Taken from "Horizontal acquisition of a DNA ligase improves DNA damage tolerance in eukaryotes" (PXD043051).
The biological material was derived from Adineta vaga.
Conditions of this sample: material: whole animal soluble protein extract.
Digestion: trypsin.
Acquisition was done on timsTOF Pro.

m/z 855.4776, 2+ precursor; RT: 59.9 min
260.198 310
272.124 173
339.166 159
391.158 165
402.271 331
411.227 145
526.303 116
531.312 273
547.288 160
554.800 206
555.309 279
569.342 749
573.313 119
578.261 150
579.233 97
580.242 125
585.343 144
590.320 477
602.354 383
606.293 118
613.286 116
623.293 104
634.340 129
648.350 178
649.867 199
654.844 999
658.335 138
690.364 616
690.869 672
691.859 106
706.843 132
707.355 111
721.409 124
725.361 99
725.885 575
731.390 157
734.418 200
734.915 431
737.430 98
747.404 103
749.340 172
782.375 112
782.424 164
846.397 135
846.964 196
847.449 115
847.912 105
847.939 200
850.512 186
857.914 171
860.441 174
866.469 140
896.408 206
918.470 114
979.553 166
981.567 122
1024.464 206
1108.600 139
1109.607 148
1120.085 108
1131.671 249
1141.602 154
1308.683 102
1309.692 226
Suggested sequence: LEVARPALEEAEAALK
Certainty: near certain, 99%
Next best: none found
Modifications: none
Calculated mass: 1708.9359 Da
Precursor mass error: +2.7 ppm
Intensity explained: 57%
Cleavages seen: 11 of 15
Neutral mass: 1708.941 Da
Order not fixed by the main ion series: L1-E2, V3-R5, P6-A7
Fragment matches:
y2	260.198
y4	402.271
y5	531.312
y6	602.354
y7	731.390
y8	860.441
y11	1141.602
y14^2+	734.418
b5	569.342
b7	737.430
b8	850.512
b9	979.553
b10	1108.600
b10^2+	554.800
b11^2+	590.320
b12	1308.683
b12^2+	654.844
b13^2+	690.364
b14^2+	725.885
b15^2+	782.424
prec-17^2+	846.964
internal-AEA	272.124
internal-PALE	411.227
b13^2+ M+1	690.869
b10 M+1	1109.607
Looks chimeric with: ALDQFLQFSDERDK, 2+, precursor 856.42. Ions: y4 547.288, y6 749.340, y7 896.408, y8 1024.464